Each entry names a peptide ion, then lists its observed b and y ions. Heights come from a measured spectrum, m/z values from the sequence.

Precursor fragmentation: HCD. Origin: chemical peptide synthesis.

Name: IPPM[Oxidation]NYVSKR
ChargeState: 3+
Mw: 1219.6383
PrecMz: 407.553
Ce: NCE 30
masses: [175.119,195.627,211.144,245.161,303.214,383.714,390.246,457.232,489.314,505.758,554.284,569.275,652.378,732.339,766.421,913.456]
heights: [27,3,11,1,5,3,65,12,24,100,41,5,10,1,37,10]
annotation: ["y1","y3(2+)","b2","y4(2+)","y2","y6(2+)","y3","y7(2+)","y4","y8(2+)","y9(2+)","b5","y5","b6","y6","y7"]

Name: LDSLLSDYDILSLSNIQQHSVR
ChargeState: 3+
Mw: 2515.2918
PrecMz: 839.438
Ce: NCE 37
masses: [175.119,229.118,274.187,316.150,361.219,429.234,498.278,534.781,542.318,591.323,626.337,629.350,634.839,691.381,747.923,754.395,805.436,867.480,886.968,907.441,981.522,987.998,1022.468,1044.540,1068.554,1181.639,1268.671,1381.755,1494.839,1609.866]
heights: [16,88,7,100,24,21,31,5,3,4,23,2,8,7,2,34,2,16,2,1,23,3,2,2,65,30,67,40,6,4]
annotation: ["y1","b2","y2","b3","y3","b4","y4","y9(2+)","b5","y10(2+)","y5","b6","y11(2+)","y12(2+)","y13(2+)","y6","y14(2+)","y7","y15(2+)","b8","y8","y17(2+)","b9","y18(2+)","y9","y10","y11","y12","y13","y14"]

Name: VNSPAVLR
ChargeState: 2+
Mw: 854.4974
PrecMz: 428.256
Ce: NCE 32
masses: [175.119,214.119,278.184,288.203,301.151,321.700,387.271,458.309,555.361,642.393,756.436]
heights: [28,41,27,11,8,3,19,38,100,92,49]
annotation: ["y1","b2","y5(2+)","y2","b3","y6(2+)","y3","y4","y5","y6","y7"]